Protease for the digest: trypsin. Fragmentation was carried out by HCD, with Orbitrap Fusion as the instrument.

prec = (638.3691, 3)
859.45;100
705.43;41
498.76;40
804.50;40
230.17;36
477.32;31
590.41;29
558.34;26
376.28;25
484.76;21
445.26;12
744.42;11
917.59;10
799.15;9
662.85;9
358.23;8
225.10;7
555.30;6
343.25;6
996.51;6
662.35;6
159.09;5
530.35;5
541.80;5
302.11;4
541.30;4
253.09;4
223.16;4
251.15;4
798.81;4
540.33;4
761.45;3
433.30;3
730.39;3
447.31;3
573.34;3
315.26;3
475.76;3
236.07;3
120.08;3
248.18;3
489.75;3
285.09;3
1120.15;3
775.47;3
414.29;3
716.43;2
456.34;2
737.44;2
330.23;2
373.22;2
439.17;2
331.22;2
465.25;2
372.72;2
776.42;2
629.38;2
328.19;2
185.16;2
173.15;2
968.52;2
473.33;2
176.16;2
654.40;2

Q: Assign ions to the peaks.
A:
imm W 159.09
internal HL-CO 223.16
internal DH-CO 225.10
tag ion 230.17
internal HL 251.15
internal DH 253.09
internal WD 302.11
internal LVD 328.19
a1+ 330.23
b1+ 358.23
y1+ 376.28
internal WDH 439.17
b2+ 445.26
internal DHLV 465.25
y2+ 477.32
b6-H2O++ 489.75
b6++ 498.76
a3+ 530.35
b3-H2O+ 540.33
b7++ 555.30
b3+ 558.34
y3+ 590.41
b9++ 662.35
b9++ isotope 662.85
y4+ 705.43
a4+ 716.43
b4+ 744.42
y5+ 804.50
b5+ 859.45
y6+ 917.59
a6+ 968.52
b6+ 996.51

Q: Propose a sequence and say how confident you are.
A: {"[TMT6plex]-QSIWDHLVDITK[TMT6plex]": "99%"}

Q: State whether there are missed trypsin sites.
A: No.